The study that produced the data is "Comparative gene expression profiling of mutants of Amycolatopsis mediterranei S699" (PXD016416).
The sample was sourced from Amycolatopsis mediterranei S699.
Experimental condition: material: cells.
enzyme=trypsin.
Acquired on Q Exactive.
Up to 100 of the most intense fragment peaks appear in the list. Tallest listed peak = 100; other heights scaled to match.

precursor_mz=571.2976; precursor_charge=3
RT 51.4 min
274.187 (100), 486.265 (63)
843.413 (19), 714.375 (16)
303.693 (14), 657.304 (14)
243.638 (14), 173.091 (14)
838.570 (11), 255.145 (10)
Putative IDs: {"AEVEDLVLEEVPDVR": "90%"}
Modifications: none
Error: +2.0 ppm
Source protein: AAA ATPase forming ring-shaped complexes (arc, A0A9R0NZF4)
Organism: Amycolatopsis mediterranei
Observed mass: 1710.871 Da
Residues whose order the peaks leave open: A1-L6, V7-L8, E10-V11, P12-D13, V14-R15
Peak annotations: 274.187 = y2 | 486.265 = y4 | 243.638 = y4++ | 714.375 = y6 | 843.413 = y7 | 657.304 = b6 | 173.091 = a2